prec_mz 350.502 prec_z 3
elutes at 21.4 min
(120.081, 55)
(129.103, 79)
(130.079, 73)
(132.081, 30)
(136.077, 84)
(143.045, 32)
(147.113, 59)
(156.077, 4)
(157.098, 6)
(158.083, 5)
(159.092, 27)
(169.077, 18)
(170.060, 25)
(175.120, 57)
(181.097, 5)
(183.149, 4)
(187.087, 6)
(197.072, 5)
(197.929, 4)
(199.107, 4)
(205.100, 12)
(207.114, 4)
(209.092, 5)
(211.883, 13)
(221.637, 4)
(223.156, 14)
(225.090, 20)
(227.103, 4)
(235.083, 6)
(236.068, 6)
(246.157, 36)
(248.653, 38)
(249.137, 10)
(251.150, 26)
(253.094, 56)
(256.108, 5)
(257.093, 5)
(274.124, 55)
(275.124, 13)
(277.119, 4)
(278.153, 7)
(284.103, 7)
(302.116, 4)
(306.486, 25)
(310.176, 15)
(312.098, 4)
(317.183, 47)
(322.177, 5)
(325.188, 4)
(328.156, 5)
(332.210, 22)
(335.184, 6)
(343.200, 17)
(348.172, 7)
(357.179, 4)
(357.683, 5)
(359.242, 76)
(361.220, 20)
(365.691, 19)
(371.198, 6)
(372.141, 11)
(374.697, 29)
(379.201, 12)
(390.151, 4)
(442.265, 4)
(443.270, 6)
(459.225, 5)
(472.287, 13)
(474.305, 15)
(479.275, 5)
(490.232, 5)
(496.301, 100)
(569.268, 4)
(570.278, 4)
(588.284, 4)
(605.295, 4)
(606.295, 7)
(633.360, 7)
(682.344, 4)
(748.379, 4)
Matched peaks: 175.120 y(1)+, 246.157 y(2)+, 359.242 y(3)+, 496.301 y(4)+, 248.653 y(4)++, 633.360 y(5)+, 317.183 y(5)++, 374.697 y(6)++, 302.116 b(2)+, 479.275 y(4)-NH3+, 365.691 y(6)-H2O++, 459.225 y(7)-NH3++, 284.103 b(2)-H2O+, 390.151 internal DHH, 159.092 immonium W
Candidate sequences:
  DWDHHLAR | 99%
Modified residues: none
Elemental formula: C46H64N16O13
Theoretical neutral mass: 1048.4839 Da
Explained intensity: 31%
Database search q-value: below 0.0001
Order not shown by the fragments: D1-W2

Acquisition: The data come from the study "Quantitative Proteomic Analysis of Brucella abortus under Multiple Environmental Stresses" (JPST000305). The sample is from Brucella abortus. Conditions of this sample: strain: 104-M; material: cells. The protease here was trypsin. Instrument | Q Exactive.